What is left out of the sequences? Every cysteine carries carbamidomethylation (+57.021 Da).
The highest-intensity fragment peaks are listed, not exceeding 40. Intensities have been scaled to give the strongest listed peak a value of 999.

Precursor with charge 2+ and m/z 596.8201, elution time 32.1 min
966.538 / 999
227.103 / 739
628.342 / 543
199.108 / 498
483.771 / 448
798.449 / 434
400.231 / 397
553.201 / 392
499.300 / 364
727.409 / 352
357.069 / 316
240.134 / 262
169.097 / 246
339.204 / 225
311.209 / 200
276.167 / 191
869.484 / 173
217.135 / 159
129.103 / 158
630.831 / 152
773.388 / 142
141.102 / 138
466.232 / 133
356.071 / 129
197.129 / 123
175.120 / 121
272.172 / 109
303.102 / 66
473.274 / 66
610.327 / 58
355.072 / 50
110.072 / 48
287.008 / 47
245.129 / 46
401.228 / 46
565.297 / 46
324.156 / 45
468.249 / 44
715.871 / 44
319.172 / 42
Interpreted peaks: [(175.12, "y1 +R"), (400.23, "y4 +PAG"), (499.30, "y5 +V"), (628.34, "y6 +E"), (727.41, "y7 +V"), (798.45, "y8 +A"), (869.48, "y9 +A"), (966.54, "y10 +P"), (483.77, "y10++"), (227.10, "b2 +PE"), (324.16, "b3 +P"), (466.23, "b5 +AA"), (565.30, "b6 +V"), (610.33, "y6-H2O"), (199.11, "a2"), (141.10, "int PA-CO"), (169.10, "int PA"), (197.13, "int VP"), (240.13, "int PAA"), (339.20, "int PAAV"), (468.25, "int PAAVE")]
Matches: {"PEPAAVEVPAGR": "99%"}
Chemical formula: C52H85N15O17
Precursor mass error: +0.7 ppm
Intensity explained: 73%
Protein: tRNA-splicing endonuclease subunit Sen54 (TSEN54, Q7Z6J9)
Protein positions: 5-16
Observed mass: 1191.626 Da
Residues whose order the peaks leave open: P1-E2, P9-G11

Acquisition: The sample originates from Homo sapiens. Note that fragmentation was by HCD.